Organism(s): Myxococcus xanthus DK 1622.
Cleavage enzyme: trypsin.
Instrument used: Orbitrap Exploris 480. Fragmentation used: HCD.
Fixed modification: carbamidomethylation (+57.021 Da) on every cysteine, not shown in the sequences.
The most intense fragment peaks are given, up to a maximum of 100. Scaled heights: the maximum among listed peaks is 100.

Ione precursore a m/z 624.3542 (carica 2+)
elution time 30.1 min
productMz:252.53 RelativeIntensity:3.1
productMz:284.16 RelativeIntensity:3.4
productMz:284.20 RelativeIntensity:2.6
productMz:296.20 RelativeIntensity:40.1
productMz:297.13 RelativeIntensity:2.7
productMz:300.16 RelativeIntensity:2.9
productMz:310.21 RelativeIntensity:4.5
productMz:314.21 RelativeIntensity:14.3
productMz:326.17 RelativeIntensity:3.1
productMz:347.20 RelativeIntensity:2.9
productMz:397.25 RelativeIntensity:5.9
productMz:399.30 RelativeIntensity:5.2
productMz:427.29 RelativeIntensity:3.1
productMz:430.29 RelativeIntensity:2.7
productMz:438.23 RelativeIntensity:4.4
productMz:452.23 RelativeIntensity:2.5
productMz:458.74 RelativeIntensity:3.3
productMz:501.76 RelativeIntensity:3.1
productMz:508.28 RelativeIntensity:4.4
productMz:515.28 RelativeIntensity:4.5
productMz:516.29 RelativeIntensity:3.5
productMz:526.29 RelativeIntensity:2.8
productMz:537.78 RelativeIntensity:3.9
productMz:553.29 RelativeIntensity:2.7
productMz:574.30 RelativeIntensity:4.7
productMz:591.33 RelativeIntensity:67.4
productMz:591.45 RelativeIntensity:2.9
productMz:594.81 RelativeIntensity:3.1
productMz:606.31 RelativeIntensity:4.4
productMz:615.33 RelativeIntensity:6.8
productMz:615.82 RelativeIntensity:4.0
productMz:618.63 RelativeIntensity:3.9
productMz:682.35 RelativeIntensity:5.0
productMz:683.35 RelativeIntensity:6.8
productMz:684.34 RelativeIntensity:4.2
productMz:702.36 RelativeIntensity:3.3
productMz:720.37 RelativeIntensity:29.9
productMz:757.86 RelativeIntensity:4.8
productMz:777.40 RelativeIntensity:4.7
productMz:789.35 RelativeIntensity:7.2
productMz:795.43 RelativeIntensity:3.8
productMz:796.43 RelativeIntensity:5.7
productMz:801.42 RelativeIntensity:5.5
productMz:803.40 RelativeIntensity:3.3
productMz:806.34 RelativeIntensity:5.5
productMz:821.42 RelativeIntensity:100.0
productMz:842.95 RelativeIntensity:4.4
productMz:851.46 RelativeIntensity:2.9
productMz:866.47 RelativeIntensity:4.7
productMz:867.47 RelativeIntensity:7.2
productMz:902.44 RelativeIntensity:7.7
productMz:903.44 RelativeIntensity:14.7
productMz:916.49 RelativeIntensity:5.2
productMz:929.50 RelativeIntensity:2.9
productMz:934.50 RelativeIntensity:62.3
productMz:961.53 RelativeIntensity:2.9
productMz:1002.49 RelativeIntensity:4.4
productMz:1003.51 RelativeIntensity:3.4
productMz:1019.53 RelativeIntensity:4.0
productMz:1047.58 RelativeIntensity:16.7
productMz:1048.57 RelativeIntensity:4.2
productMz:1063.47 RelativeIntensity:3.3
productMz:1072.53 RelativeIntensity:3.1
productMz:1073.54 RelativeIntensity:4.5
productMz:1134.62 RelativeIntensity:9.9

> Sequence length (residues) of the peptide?
Peptide length = 11 residues.

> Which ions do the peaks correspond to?
296.20 = b3-H2O, 314.21 = b3, 347.20 = y3, 399.30 = a4, 427.29 = b4, 458.74 = y8-H2O^2, 574.30 = y5-NH3, 591.33 = y5, 702.36 = y6-H2O, 720.37 = y6, 803.40 = y7-H2O, 821.42 = y7, 916.49 = y8-H2O, 934.50 = y8, 1047.58 = y9, 1134.62 = y10

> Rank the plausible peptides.
LSILTEPFATR (confidence 99%)
Likely co-fragmented peptide: FTGRPDDLVALTEAYAK [z=3] - 789.35 = b7, 795.43 = y7, 866.47 = y8, 902.44 = b8